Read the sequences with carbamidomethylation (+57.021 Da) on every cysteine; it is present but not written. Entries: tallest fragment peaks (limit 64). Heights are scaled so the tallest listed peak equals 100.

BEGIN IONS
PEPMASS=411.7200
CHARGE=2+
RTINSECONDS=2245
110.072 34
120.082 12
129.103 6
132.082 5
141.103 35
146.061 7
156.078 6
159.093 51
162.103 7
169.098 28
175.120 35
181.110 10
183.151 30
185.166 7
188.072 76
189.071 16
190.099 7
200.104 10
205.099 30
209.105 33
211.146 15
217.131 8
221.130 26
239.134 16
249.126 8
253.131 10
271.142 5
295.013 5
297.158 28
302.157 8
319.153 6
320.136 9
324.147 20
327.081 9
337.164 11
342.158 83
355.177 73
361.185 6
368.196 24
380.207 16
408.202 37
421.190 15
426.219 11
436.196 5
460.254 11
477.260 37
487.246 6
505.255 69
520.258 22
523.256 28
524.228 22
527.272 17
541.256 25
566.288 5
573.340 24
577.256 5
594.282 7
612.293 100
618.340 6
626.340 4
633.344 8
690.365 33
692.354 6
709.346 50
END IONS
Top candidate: LPAQAHW
Match confidence: 0.99
Modifications: none; Theoretical neutral mass: 821.4184 Da; From protein: Arf-GAP with SH3 domain, ANK repeat and PH domain-containing protein 3 (ASAP3, Q8TDY4); Position in protein: 715-721
Ions assigned: y1 (205.099), y2 (342.158), y4 (541.256), y5 (612.293), y6 (709.346), y6++ (355.177), b2 (211.146), b6 (618.340), y2-H2O (324.147), y4-NH3 (524.228), a2 (183.151), int(AQA) (271.142), int(PAQ) (297.158), int(QAH) (337.164), int(PAQA) (368.196), int(AQAH) (408.202), int(PAQAH) (505.255), imm(H) (110.072), imm(W) (159.093)

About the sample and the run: The sample material stems from Homo sapiens. Peptide fragmentation: HCD.